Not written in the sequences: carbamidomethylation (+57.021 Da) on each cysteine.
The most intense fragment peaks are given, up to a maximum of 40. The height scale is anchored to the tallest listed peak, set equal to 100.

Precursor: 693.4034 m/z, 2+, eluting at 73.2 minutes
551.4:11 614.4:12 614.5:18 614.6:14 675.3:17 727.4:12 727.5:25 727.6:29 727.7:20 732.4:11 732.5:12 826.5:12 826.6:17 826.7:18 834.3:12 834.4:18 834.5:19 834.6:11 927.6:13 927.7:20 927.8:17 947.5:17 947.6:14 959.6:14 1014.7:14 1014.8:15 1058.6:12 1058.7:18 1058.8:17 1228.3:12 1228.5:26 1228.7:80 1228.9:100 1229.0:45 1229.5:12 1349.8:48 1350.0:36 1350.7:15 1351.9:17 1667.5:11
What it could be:
1. IGNSSTVLTLVGPK [0.90]
Modified residues: none; Precursor error: -0.2 ppm; Matched intensity: 13%; Backbone bonds with an ion: 6 of 13; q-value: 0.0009; Observed mass: 1384.792 Da; Order not fixed by the main ion series: I1-N3, T9-K14
Assigned peaks:
  551.4 y11^2+
  614.5 y6
  727.6 y7
  826.7 y8
  927.7 y9
  1014.8 y10

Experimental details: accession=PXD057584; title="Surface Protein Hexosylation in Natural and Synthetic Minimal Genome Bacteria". Organisms in this study: Mycoplasmoides genitalium G37 and Mycoplasma mycoides subsp. capri str. GM12. Conditions of this sample: strain: JCVI-Syn3A; material: membrane-enriched cell fraction; genotype: synthetic minimal genome; medium: SP4 medium with 3 mg/mL maltose; time: stationary phase; extract: trypsin/Lys-C digest, C18 cleanup. Proteins were subjected to digestion with trypsin. Spectra from LTQ Orbitrap Velos Pro. The fragment scans are low resolution (about ±0.5 m/z).